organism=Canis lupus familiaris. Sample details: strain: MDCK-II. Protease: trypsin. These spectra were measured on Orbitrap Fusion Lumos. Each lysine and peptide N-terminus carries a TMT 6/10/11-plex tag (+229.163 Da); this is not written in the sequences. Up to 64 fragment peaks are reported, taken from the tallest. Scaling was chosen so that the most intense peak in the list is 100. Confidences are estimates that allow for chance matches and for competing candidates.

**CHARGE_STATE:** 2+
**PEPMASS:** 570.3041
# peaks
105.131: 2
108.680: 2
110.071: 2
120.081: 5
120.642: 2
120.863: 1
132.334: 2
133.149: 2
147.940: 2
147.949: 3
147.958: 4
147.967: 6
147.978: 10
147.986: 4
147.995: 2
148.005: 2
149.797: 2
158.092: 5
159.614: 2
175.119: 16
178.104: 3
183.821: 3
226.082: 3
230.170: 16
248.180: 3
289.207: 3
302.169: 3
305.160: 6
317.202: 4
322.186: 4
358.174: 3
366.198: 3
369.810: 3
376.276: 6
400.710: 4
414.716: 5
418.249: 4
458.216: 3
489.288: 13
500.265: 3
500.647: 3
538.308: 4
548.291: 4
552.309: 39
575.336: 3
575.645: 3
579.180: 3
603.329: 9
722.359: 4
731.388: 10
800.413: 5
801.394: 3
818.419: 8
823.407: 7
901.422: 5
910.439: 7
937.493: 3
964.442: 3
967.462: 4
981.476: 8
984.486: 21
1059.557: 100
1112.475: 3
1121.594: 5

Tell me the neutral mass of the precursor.
Result 1138.594 Da; calc: (m/z − 1.00728) × 2.

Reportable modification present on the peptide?
None.

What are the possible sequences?
STANQSFR (99%)

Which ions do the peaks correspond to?
* 230.17 = tag ion
* 175.12 = y1
* 489.29 = b3
* 731.39 = b5
* 603.33 = b4
* 818.42 = b6
* 823.41 = y7
* 305.16 = y2-NH3
* 158.09 = y1-NH3
* 800.41 = b6-H2O
* 120.08 = imm. F
* 722.36 = y6
* 322.19 = y2
* 418.25 = b2
* 317.20 = b1
* 801.39 = b6-NH3
* 575.34 = a4
* 289.21 = a1

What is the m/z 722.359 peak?
Identity of m/z 722.359: y6 - the last 6 residues (ANQSFR), charge 1+.

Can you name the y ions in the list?
y1, y2, y6 and y7.

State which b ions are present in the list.
b1, b2, b3, b4, b5 and b6.

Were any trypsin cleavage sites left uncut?
Missed cleavages: none.